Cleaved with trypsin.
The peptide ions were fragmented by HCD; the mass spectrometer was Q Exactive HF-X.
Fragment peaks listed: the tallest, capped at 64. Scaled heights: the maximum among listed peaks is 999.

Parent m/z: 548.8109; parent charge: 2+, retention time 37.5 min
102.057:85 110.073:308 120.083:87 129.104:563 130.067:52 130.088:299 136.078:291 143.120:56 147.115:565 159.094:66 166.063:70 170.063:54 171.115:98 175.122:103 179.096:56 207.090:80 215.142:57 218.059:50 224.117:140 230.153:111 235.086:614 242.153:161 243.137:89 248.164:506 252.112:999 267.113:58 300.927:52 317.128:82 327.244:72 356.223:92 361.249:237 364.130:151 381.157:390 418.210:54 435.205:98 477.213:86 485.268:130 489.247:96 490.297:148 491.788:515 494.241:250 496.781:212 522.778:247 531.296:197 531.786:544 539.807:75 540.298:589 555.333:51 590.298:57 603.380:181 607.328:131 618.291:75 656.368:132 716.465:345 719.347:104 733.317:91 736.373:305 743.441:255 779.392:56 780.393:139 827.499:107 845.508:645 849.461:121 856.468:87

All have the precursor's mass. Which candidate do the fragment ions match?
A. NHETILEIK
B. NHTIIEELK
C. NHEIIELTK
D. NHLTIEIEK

C, peptide NHEIIELTK. How many b and y ions does each candidate match? 6 for A, 4 for B, 14 for C and 4 for D.

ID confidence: 99%
Fragment matches: 147.12 -> y1, 248.16 -> y2, 361.25 -> y3, 490.30 -> y4, 603.38 -> y5, 716.47 -> y6, 845.51 -> y7, 491.79 -> y8²⁺, 252.11 -> b2, 381.16 -> b3, 494.24 -> b4, 607.33 -> b5, 736.37 -> b6, 849.46 -> b7, 129.10 -> y1-H2O, 130.09 -> y1-NH3, 230.15 -> y2-H2O, 827.50 -> y7-H2O, 235.09 -> b2-NH3, 364.13 -> b3-NH3, 477.21 -> b4-NH3, 590.30 -> b5-NH3, 719.35 -> b6-NH3, 224.12 -> a2, 539.81 -> precursor-H2O²⁺, 540.30 -> precursor-NH3²⁺, 215.14 -> internal LT, 243.14 -> internal EI, 267.11 -> internal HE, 356.22 -> internal EII, 485.27 -> internal EIIE, 102.06 -> E immonium, 110.07 -> H immonium